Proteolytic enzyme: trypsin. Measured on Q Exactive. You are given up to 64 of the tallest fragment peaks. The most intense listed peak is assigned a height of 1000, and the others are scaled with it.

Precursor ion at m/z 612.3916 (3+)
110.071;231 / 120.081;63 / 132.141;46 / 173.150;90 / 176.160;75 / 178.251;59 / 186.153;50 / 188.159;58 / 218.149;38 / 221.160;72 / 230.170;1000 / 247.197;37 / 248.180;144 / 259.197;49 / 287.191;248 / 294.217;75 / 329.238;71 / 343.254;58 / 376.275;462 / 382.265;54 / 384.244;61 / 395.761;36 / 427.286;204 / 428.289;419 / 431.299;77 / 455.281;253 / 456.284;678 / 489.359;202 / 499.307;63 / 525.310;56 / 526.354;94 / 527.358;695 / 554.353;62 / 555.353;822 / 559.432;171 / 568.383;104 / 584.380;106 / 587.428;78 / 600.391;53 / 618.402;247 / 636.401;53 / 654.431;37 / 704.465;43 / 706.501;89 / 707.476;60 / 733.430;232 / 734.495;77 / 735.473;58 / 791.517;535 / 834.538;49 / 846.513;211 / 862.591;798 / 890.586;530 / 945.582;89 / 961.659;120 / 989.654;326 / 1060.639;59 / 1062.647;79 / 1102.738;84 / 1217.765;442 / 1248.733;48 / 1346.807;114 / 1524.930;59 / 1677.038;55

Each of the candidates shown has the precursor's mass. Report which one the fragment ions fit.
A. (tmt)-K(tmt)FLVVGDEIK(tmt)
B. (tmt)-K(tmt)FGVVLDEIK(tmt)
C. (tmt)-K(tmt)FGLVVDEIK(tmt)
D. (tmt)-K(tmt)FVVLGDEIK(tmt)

Final answer: B, (tmt)-K(tmt)FGVVLDEIK(tmt).

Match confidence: almost certain, 99%
Labelled peaks:
F immonium: 120.081
intact tag: 230.170
b1++: 294.217
y1+: 376.275
y2+: 489.359
a1+: 559.432
b1+: 587.428
y3-H2O+: 600.391
y3+: 618.402
a2+: 706.501
y4+: 733.430
b2+: 734.495
b3+: 791.517
y5+: 846.513
a4+: 862.591
b4+: 890.586
y6+: 945.582
a5+: 961.659
b5+: 989.654
b6+: 1102.738
b7+: 1217.765
y9+: 1248.733
b8+: 1346.807